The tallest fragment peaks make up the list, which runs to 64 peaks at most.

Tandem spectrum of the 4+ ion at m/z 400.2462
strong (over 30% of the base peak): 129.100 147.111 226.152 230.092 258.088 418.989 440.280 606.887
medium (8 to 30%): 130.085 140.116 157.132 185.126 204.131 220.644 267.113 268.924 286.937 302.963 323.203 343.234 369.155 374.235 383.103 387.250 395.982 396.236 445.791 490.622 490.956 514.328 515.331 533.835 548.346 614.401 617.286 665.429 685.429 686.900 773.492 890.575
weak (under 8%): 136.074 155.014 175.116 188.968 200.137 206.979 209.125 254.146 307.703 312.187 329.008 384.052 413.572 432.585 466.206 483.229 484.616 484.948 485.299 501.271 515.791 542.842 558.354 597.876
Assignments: 147.111 (y1 +K), 343.234 (y3 +PV), 440.280 (y4 +P), 220.644 (y4++), 665.429 (y6 +PK), 890.575 (y8 +PK), 445.791 (y8++), 558.354 (y10++ +PK), 606.887 (y11++ +P), 686.900 (y12++ +C(cam)), 490.622 (y13+++ +P), 226.152 (b2 +KP), 483.229 (b4 +C(cam)P), 515.791 (b9++), 484.616 (b13+++), 129.100 (y1-H2O), 130.085 (y1-NH3), 209.125 (b2-NH3), 369.155 (b3-NH3), 466.206 (b4-NH3), 395.982 (parent-NH3++++), 323.203 (internal PPK), 548.346 (internal PPKPK), 396.236 (parent-NH3++++ 13C), 484.948 (b13+++ 13C), 490.956 (y13+++ 13C)
Peptide matches:
1. KPC(cam)PPKPKPKPPVK 99%
Monoisotopic mass: 1596.9538 Da
Mass error: +1.2 ppm
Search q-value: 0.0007
Measured neutral mass: 1596.956 Da
Residues whose order the peaks leave open: P5-K6, P7-K8, P12-V13

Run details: RNA-centric pull-down of plant proteins with RNA fragment baits; proteomic LC-MS/MS on an Orbitrap Exploris 480. Sample conditions: organism: Nicotiana benthamiana. The protease here was trypsin. Spectra were recorded on Orbitrap Exploris 480 using HCD fragmentation.